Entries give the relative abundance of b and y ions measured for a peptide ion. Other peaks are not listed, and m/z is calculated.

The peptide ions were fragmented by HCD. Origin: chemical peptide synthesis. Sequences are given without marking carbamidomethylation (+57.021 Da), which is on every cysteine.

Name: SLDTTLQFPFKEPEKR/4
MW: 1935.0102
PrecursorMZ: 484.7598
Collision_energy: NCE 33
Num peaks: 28
175.119 220 y1
201.123 480 b2
265.158 80 y4²⁺
303.214 380 y2
316.150 80 b3
344.194 160 y8³⁺
393.727 90 y6²⁺
417.198 30 b4
432.257 20 y3
467.261 140 y7²⁺
507.280 50 y12³⁺
515.788 999 y8²⁺
518.246 50 b5
529.309 539 y4
540.963 20 y13³⁺
579.305 20 y14³⁺
589.322 649 y9²⁺
631.330 40 b6
653.351 300 y10²⁺
658.352 300 y5
709.893 509 y11²⁺
760.417 559 y12²⁺
786.447 280 y6
810.941 30 y13²⁺
868.454 30 y14²⁺
933.515 140 y7
1030.568 480 y8
1177.636 70 y9

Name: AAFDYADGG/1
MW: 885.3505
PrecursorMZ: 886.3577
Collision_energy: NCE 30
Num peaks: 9
133.061 50 y2
143.081 340 b2
248.088 160 y3
290.150 240 b3
319.125 70 y4
405.177 999 b4
482.188 150 y5
568.240 380 b5
639.277 130 b6

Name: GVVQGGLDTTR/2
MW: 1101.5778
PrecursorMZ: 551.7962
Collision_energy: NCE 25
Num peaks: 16
157.097 180 b2
175.119 20 y1
256.166 260 b3
276.167 20 y2
377.214 60 y3
384.224 70 b4
424.217 290 y8²⁺
441.246 40 b5
473.751 579 y9²⁺
492.241 120 y4
605.325 50 y5
611.351 10 b7
662.347 190 y6
719.368 999 y7
847.427 480 y8
946.495 120 y9

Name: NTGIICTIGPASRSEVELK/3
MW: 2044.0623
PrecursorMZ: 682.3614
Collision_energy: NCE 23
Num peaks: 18
147.113 30 y1
216.098 330 b2
260.197 60 y2
273.119 180 b3
386.203 200 b4
499.287 50 b5
558.306 50 y10²⁺
586.817 170 y11²⁺
643.359 70 y12²⁺
659.318 20 b6
693.883 130 y13²⁺
773.898 460 y14²⁺
779.388 20 b15²⁺
830.440 999 y15²⁺
886.982 160 y16²⁺
893.444 20 b17²⁺
915.493 759 y17²⁺
1172.627 10 y11

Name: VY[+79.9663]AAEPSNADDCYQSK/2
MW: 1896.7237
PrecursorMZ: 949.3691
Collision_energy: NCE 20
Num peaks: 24
234.145 40 y2
343.105 120 b2
362.203 20 y3
414.142 90 b3
485.180 190 b4
525.267 20 y4
614.222 749 b5
642.762 20 y11²⁺
685.297 30 y5
778.320 40 y14²⁺
800.324 40 y6
899.835 20 y15²⁺
912.350 20 b8
915.351 40 y7
983.387 30 b9
986.388 40 y8
1098.414 20 b10
1100.431 20 y9
1187.463 20 y10
1284.516 999 y11
1413.559 100 y12
1484.596 50 y13
1555.633 60 y14
1664.594 20 b14

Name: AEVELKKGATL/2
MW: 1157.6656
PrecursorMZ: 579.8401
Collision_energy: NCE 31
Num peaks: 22
132.102 50 y1
201.087 999 b2
233.150 170 y2
300.155 230 b3
365.745 60 y7²⁺
429.198 160 b4
430.266 120 y8²⁺
463.769 10 b9²⁺
479.800 819 y9²⁺
489.303 290 y5
514.293 100 b10²⁺
542.282 50 b5
544.322 190 y10²⁺
617.398 380 y6
730.482 460 y7
798.472 30 b7
855.493 50 b8
859.525 500 y8
926.531 100 b9
958.593 360 y9
1027.578 10 b10
1087.636 20 y10

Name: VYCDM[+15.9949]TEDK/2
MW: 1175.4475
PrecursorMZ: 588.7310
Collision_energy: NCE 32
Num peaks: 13
147.113 92 y1
262.140 171 y2
263.139 434 b2
391.182 79 y3
457.665 53 y7²⁺
492.230 158 y4
539.197 276 y8²⁺
639.265 158 y5
685.232 26 b5
754.292 184 y6
914.323 920 y7
915.322 999 b7
1077.386 289 y8

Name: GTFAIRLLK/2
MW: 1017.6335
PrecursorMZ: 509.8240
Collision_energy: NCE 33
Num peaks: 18
147.113 330 y1
159.076 190 b2
260.197 90 y2
306.145 90 b3
323.687 50 b6²⁺
357.255 70 y6²⁺
373.281 40 y3
377.182 100 b4
380.229 10 b7²⁺
430.789 699 y7²⁺
481.313 150 y8²⁺
529.382 240 y4
642.466 569 y5
646.367 160 b6
713.503 999 y6
759.451 210 b7
860.572 649 y7
872.535 240 b8

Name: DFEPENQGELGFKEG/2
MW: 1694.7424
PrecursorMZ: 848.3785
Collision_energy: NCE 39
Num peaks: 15
205.082 80 y2
263.103 999 b2
333.177 919 y3
392.145 120 b3
480.245 220 y4
537.267 410 y5
650.351 340 y6
652.810 40 y12²⁺
717.331 160 y13²⁺
779.393 80 y7
836.415 240 y8
964.473 30 y9
1078.516 160 y10
1207.559 60 y11
1304.612 180 y12

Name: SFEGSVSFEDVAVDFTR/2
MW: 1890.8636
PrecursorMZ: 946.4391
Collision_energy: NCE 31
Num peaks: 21
175.119 60 y1
235.108 260 b2
276.167 40 y2
364.150 100 b3
421.172 70 b4
423.235 310 y3
508.204 60 b5
538.262 240 y4
607.272 20 b6
637.330 100 y5
694.304 30 b7
708.367 320 y6
807.436 290 y7
922.463 250 y8
1051.505 360 y9
1198.574 360 y10
1285.606 999 y11
1384.674 190 y12
1471.706 90 y13
1528.728 150 y14
1657.770 30 y15

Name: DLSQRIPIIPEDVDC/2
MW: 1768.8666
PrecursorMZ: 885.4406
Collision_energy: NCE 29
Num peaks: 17
179.048 150 y1
229.118 20 b2
294.075 270 y2
393.144 30 y3
405.727 10 b7²⁺
508.171 30 y4
600.310 100 b5
713.394 190 b6
734.266 839 y6
847.350 120 y7
923.531 200 b8
1036.615 999 b9
1057.487 60 y9
1262.710 40 b11
1377.737 110 b12
1476.806 60 b13
1591.833 40 b14

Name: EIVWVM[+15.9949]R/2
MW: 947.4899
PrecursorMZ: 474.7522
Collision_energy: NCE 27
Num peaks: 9
175.119 60 y1
243.134 320 b2
304.155 210 y4²⁺
322.154 190 y2
342.202 50 b3
353.689 220 y5²⁺
421.223 609 y3
607.302 999 y4
706.370 669 y5

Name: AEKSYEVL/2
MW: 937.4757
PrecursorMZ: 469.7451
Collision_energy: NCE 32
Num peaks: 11
132.102 999 y1
201.087 110 b2
231.170 230 y2
329.182 70 b3
354.664 60 b6²⁺
416.214 100 b4
579.277 110 b5
708.320 729 b6
738.403 100 y6
807.388 240 b7
867.446 10 y7

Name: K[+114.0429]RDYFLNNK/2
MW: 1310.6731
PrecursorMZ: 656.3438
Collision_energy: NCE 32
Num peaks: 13
147.113 420 y1
261.156 559 y2
375.199 380 y3
412.706 80 b5²⁺
469.248 130 b6²⁺
488.283 120 y4
514.273 200 b3
526.270 80 b7²⁺
677.337 180 b4
824.405 999 b5
937.489 959 b6
1051.532 909 b7
1165.575 370 b8